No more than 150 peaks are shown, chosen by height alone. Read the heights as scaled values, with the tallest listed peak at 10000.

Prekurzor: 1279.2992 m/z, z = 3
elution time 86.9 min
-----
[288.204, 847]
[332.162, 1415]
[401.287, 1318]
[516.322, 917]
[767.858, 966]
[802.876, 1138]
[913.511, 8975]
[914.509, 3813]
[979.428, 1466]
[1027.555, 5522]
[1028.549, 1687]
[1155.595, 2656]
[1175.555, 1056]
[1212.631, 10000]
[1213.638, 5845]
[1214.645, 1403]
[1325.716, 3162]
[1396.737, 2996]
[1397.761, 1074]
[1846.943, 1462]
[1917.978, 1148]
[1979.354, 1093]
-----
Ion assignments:
y2: 288.204
y3: 401.287
y4: 516.322
y8: 913.511
y9: 1027.555
y10: 1155.595
y11: 1212.631
y12: 1325.716
y13: 1396.737
b3: 332.162
b9: 979.428
b11: 1175.555
y8 isotope: 914.509
y9 isotope: 1028.549
y11 isotope: 1213.638
y11 2nd isotope: 1214.645
Leading candidate: M[Oxidation]IAWFGGAEPVTAEGAMALASAYQAIGQNPQATDLIR - 90%
Monoisotopic mass: 3834.8709 Da
Precursor mass error: +1.3 ppm
Intensity explained: 89%
Backbone bonds with an ion: 12 of 36
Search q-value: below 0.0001
Species: Caulobacter vibrioides
Neutral mass: 3834.876 Da

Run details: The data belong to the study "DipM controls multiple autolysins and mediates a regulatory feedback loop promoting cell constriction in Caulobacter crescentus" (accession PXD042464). Sample from Caulobacter vibrioides. Sample conditions: strain: NA1000 derivative; material: cells; extract: anti-FLAG co-immunoprecipitation after formaldehyde crosslinking. Enzymatic digestion was performed using trypsin. Acquired on Q Exactive Plus with HCD.